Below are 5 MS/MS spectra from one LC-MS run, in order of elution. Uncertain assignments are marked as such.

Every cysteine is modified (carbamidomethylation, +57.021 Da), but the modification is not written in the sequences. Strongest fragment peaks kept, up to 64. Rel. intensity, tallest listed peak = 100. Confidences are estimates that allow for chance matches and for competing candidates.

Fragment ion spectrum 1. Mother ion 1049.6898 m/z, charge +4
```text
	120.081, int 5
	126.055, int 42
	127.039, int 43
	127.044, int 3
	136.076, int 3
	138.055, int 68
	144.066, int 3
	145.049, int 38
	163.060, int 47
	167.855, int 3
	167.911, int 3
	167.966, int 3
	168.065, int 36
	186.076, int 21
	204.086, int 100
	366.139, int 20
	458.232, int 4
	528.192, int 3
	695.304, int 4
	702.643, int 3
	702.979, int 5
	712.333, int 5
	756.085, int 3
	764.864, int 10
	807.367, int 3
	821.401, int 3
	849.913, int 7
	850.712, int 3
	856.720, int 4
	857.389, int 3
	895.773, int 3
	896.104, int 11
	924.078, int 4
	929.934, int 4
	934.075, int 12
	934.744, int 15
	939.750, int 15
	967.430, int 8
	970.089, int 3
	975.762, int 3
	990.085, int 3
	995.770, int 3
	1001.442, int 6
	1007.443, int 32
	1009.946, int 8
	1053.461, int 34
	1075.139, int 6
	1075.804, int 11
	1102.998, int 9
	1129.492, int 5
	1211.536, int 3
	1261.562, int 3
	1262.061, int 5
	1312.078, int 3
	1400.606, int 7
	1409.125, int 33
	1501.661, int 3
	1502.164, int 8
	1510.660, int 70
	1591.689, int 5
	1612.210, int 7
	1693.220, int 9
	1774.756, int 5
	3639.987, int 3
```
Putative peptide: YSFTN[Glycan:HexNAc2Hex6]VSCCGIGSHNAFGCGRPNVR - 90%
From protein: BnaC06g06810D protein (BnaC06g06810D, A0A078HIJ4); Residues whose order the peaks leave open: Y1-F3, T4-N5, G12-F17, G18-R25
Ion assignments:
204.09: HexNAc oxonium
1510.66: Y1(2+)
138.06: HexNAc fragment oxonium
168.07: HexNAc-2H2O oxonium
1053.46: y19(2+)
1409.13: Y0(2+)
1007.44: Y1(3+)
186.08: HexNAc-H2O oxonium
366.14: HexHexNAc oxonium
939.75: Y0(3+)
764.86: y14(2+)
1103.00: y20(2+)
1693.22: Y3(2+)
1009.95: y18(2+)
849.91: y16(2+)
1612.21: Y2(2+)
1001.44: y18-17(2+)
1075.14: Y2(3+)
712.33: b6
702.98: y19(3+) 13C
120.08: imm. F
458.23: y8(2+)
695.30: b6-17
929.93: y17(2+)
528.19: Hex2HexNAc oxonium
136.08: imm. Y
702.64: y19(3+)
144.07: HexNAc fragment oxonium
821.40: y15(2+)
807.37: y22(3+)

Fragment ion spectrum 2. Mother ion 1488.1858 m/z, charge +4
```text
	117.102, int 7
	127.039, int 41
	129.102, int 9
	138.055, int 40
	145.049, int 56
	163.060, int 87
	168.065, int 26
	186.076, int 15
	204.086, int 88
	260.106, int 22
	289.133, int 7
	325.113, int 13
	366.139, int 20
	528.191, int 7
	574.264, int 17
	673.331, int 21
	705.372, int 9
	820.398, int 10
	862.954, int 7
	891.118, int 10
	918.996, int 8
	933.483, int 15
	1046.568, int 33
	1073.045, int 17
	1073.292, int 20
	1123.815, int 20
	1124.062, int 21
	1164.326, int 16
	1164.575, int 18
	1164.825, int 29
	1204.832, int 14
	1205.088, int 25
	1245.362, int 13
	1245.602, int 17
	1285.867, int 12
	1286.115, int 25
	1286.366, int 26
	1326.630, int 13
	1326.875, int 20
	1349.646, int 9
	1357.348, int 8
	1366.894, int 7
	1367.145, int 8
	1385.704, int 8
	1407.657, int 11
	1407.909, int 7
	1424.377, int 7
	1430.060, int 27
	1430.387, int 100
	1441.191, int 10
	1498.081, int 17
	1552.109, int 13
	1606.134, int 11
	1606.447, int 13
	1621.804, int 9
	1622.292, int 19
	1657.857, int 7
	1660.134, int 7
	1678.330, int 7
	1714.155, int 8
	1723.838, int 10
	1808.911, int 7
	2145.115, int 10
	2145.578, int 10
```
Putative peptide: no confident match

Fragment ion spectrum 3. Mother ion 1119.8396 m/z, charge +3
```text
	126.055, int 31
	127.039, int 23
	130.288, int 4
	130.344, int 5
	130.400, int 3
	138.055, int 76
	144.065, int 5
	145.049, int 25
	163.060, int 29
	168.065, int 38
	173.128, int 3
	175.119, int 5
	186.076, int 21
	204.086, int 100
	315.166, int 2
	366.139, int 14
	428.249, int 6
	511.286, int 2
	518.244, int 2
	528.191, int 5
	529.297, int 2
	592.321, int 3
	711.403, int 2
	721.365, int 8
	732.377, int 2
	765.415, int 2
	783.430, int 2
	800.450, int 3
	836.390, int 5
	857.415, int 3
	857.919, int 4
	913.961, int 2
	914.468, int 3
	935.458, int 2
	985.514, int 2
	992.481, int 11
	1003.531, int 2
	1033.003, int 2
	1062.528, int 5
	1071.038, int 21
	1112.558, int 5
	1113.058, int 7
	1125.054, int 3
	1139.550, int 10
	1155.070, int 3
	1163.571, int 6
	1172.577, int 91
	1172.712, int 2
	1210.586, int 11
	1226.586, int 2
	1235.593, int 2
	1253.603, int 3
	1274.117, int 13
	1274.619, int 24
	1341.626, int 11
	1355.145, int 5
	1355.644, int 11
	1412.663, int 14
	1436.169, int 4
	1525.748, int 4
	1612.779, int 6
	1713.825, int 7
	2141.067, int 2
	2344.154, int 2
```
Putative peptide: SLN[Glycan:HexNAc2Hex5]LTSLAMAFGVDEGTMKR - 90%
Residues whose order the peaks leave open: S1-N3, G16-K19
Ion assignments:
204.09: HexNAc oxonium
1172.58: Y1(2+)
138.06: HexNAc fragment oxonium
168.07: HexNAc-2H2O oxonium
1274.62: Y2(2+) 13C
186.08: HexNAc-H2O oxonium
1071.04: Y0(2+)
1412.66: y13
366.14: HexHexNAc oxonium
1274.12: Y2(2+)
992.48: y9
1210.59: y11
1341.63: y12
1355.64: Y3(2+) 13C
1139.55: y10
721.37: y6
1713.83: y16
1612.78: y15
428.25: b4
144.07: HexNAc fragment oxonium
175.12: y1
1355.15: Y3(2+)
836.39: y7
528.19: Hex2HexNAc oxonium
1525.75: y14
1436.17: Y4(2+)
857.92: y16(2+) 13C
914.47: b9-17
857.42: y16(2+)
592.32: y5
800.45: b8
173.13: a2
711.40: b7-18
783.43: b8-17
2344.15: Y1
315.17: b3
913.96: y17(2+)
2141.07: Y0
511.29: b5-18
529.30: b5
935.46: y8

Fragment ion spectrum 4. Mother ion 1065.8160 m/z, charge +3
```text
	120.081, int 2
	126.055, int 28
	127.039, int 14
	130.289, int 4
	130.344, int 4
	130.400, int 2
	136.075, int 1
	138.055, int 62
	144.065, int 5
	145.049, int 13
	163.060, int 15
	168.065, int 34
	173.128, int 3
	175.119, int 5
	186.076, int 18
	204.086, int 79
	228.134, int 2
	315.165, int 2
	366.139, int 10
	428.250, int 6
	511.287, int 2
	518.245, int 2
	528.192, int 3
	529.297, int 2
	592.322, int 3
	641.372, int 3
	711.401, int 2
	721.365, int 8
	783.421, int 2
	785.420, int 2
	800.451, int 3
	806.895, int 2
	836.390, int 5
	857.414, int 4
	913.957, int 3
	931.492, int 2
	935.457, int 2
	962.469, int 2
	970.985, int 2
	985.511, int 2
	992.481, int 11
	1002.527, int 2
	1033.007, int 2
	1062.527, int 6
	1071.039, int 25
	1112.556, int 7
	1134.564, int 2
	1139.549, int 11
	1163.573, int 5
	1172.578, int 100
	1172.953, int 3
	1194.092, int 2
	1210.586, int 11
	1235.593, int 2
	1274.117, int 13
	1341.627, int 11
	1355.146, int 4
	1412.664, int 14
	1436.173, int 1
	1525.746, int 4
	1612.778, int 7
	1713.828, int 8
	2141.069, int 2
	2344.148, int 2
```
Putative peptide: SLN[Glycan:HexNAc2Hex4]LTSLAMAFGVDEGTMKR - 90%
Residues whose order the peaks leave open: S1-L2, G16-K19
Ion assignments:
1172.58: Y1(2+)
204.09: HexNAc oxonium
138.06: HexNAc fragment oxonium
168.07: HexNAc-2H2O oxonium
1071.04: Y0(2+)
186.08: HexNAc-H2O oxonium
1412.66: y13
1274.12: Y2(2+)
1139.55: y10
1210.59: y11
1341.63: y12
992.48: y9
366.14: HexHexNAc oxonium
721.37: y6
1713.83: y16
1612.78: y15
428.25: b4
144.07: HexNAc fragment oxonium
175.12: y1
836.39: y7
1525.75: y14
857.41: y16(2+)
1355.15: Y3(2+)
913.96: y17(2+)
592.32: y5
800.45: b8
528.19: Hex2HexNAc oxonium
173.13: a2
1002.53: b10
970.99: y18(2+)
2141.07: Y0
806.90: y15(2+)
120.08: imm. F
931.49: b9
529.30: b5
962.47: y18-17(2+)
2344.15: Y1
511.29: b5-18
228.13: int LN
711.40: b7-18
315.17: b3
783.42: b8-17
935.46: y8
1436.17: Y4(2+)

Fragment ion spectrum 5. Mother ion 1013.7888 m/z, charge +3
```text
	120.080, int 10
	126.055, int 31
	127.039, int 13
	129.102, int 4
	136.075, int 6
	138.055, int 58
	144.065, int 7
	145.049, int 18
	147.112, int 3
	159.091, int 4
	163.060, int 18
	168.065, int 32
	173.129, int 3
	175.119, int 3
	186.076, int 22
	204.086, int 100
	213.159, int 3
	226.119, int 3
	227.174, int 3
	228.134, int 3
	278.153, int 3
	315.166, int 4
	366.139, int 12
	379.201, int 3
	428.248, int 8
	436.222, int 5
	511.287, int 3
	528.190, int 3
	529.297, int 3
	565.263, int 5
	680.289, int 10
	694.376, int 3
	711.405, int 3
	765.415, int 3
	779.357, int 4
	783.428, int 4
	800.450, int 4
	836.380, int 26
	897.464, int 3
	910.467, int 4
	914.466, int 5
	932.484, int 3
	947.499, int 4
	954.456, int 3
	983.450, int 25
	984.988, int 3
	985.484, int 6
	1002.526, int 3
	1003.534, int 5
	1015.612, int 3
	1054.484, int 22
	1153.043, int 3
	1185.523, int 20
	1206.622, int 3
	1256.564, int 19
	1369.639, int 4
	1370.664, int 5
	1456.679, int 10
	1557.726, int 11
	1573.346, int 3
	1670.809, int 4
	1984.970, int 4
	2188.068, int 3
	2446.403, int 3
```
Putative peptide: unassigned

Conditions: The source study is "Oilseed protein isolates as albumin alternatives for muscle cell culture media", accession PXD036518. Alkaline extraction (pH 12.5), acid precipitation (pH 4.5), resolubilization at pH 7.2, 3 kDa ultrafiltration; DTT/IAA, S-trap trypsin digestion; nanoLC C18 100-min gradient, Orbitrap Exploris 480 DDA. The sample: organism: Brassica napus; material: rapeseed protein isolate; extract: alkaline extraction, acid precipitation, soluble at pH 7.2, ultrafiltration 3 kDa. Proteolytic enzyme: trypsin. The spectra come from Orbitrap Exploris 480, and fragmentation was by HCD.